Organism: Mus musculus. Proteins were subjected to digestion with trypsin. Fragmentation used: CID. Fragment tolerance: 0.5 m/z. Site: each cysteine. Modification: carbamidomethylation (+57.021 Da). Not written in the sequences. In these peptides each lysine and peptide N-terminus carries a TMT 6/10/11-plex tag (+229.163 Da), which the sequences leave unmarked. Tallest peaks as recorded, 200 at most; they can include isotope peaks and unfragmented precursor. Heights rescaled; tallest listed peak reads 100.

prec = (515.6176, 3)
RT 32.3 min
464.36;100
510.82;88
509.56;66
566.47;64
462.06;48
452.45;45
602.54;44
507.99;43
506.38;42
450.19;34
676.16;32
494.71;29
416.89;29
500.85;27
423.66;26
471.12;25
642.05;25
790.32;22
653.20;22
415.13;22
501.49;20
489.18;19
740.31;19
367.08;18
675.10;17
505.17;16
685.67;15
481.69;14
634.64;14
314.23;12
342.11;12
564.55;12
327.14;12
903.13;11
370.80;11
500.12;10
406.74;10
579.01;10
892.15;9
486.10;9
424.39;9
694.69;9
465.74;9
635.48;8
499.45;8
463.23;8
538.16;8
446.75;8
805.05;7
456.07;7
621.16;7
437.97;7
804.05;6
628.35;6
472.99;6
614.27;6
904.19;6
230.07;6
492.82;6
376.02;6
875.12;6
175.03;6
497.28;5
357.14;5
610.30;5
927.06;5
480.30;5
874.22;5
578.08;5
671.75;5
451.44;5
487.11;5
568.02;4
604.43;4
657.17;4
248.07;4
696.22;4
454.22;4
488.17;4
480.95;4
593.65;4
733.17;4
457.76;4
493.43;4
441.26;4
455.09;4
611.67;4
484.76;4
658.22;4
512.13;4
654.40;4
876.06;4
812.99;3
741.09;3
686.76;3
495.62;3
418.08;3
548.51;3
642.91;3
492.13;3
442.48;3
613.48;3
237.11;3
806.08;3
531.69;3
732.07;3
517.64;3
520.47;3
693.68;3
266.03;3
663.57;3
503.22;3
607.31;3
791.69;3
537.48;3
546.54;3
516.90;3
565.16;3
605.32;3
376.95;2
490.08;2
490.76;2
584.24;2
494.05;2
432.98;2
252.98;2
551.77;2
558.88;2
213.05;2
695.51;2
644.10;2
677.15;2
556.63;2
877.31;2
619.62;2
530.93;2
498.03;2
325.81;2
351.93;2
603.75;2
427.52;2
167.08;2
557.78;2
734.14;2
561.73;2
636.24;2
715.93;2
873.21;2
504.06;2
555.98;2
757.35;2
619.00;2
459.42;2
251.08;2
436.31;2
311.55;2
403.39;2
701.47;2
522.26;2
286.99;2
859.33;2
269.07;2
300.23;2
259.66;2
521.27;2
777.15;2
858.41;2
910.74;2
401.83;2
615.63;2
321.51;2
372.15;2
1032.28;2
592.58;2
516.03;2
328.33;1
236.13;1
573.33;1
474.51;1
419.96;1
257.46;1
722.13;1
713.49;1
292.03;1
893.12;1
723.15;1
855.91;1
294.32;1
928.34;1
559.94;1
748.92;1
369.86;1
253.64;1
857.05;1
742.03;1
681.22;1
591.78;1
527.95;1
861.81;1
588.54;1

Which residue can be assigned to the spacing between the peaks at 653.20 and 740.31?
Measured gap 87.11 versus residue mass 87.03: a match to serine (S).

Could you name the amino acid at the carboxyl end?
It is arginine (R).

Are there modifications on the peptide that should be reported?
No, nothing to report.

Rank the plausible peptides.
ANVQYSHVLER
How sure: highly likely, 90%

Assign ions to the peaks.
  175.03 y1
  327.14 y5^2
  370.80 y6^2
  415.13 b2
  452.45 y7^2
  486.10 a3
  509.56 prec-H2O^3
  564.55 b8^2
  653.20 y5
  654.40 y5+i
  685.67 b10^2
  740.31 y6

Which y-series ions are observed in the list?
y1, y5, y6 and y7.

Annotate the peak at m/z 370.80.
The signal at m/z 370.80 is annotated y6^2: the last 6 residues (SHVLER), charge 2+.

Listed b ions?
b2, b8 and b10.

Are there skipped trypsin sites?
Zero.